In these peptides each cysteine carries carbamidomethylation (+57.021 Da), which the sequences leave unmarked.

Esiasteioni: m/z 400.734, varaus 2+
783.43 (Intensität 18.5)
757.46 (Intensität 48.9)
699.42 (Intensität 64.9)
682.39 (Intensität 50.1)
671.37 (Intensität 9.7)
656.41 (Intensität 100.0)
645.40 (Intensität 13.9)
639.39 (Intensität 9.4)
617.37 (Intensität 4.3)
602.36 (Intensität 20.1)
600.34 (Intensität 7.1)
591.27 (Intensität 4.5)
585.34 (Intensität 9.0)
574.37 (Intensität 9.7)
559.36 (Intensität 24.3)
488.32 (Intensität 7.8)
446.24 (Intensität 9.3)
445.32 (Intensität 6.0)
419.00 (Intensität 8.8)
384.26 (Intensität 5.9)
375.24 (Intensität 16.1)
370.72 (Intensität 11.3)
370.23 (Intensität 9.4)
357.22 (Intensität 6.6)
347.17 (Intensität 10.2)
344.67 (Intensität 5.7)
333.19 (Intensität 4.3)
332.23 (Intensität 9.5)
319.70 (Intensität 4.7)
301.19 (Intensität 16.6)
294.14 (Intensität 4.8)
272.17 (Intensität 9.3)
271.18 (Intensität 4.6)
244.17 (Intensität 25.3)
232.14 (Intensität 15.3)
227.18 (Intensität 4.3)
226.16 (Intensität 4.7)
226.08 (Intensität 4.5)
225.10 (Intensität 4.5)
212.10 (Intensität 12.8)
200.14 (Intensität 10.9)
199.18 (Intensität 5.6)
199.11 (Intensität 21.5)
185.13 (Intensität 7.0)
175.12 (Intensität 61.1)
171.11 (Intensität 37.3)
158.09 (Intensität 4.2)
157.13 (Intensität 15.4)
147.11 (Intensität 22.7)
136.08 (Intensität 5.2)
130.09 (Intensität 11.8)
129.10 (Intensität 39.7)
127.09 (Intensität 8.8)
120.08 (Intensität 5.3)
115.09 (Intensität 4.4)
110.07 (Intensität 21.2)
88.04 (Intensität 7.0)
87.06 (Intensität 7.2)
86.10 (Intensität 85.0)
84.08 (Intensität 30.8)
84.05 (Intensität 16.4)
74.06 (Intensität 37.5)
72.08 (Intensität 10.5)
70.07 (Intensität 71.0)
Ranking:
* TPNLGK[Carbamyl]K 0.90
Modifications: carbamylation on K6
Chemical formula: C34H61N11O11
Protein match: DNA-directed RNA polymerase subunit alpha (rpoA, A0A094ZRS5)
Organism: Enterobacter cloacae
Peaks accounted for: {"Imm-P": 70.07, "a1": 74.06, "Imm-K-NH3": 84.08, "Imm-L/I": 86.10, "Imm-N": 87.06, "y1-H2O": 129.10, "y1-NH3": 130.09, "y1": 147.11, "a2": 171.11, "b2": 199.11, "internal PN": 212.10, "y2-NH3": 301.19, "y3-H2O": 357.22, "y3": 375.24, "y4": 488.32, "y5-NH3": 585.34, "y5": 602.36, "y6-NH3": 682.39, "y6": 699.42}

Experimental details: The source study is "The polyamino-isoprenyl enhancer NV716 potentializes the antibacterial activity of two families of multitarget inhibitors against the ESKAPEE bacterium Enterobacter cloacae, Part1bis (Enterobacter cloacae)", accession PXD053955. The sample derives from Enterobacter cloacae. The peptides result from digestion with trypsin. Measured on Q Exactive Plus. Charge deconvolution was applied to those fragments whose charge was readable.